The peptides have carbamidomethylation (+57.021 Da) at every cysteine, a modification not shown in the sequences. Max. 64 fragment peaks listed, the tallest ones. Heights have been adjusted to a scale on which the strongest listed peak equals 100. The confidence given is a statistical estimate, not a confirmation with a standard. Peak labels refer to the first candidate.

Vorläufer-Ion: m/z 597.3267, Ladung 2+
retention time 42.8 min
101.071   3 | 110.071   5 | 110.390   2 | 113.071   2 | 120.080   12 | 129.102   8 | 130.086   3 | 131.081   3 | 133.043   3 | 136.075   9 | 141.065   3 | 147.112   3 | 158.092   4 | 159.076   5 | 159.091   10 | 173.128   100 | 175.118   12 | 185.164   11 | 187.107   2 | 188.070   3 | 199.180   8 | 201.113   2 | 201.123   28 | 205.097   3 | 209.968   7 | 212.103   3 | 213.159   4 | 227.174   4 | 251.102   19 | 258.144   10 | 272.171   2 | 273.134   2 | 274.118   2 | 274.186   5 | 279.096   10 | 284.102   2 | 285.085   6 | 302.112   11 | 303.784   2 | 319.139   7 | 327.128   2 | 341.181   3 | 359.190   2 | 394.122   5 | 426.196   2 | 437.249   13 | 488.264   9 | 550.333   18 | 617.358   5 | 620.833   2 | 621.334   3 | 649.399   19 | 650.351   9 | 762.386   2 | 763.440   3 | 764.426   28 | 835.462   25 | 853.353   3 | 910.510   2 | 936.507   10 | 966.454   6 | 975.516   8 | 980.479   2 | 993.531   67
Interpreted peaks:
y1 +R	175.118
y2 +V	274.186
y3 +Y	437.249
y4 +I	550.333
y5 +V	649.399
y6 +D	764.426
y7 +A	835.462
y8 +T	936.507
y9 +G	993.531
b2 +SL	201.123
b3 +G	258.144
b4 +T	359.190
y1-NH3	158.092
y9-H2O	975.516
y9-H2O^2	488.264
b4-H2O	341.181
a2	173.128
int(GT-CO)	131.081
int(GT-H2O)	141.065
int(GT)	159.076
int(VI-CO)	185.164
int(VI)	213.159
imm Y	136.075
Candidate peptides:
1) SLGTADVIYVR [99%]
Mods: none
Elemental formula: C53H88N14O17
Theoretical neutral mass: 1192.6452 Da
Precursor error: -5.3 ppm
Matched intensity: 67%
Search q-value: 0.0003
Measured neutral mass: 1192.639 Da

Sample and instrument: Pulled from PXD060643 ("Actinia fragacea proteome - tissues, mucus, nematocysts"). The sample was obtained from Actinia fragacea. Peptides were produced with trypsin as the protease. Fragment spectra were generated by HCD and measured on Q Exactive HF.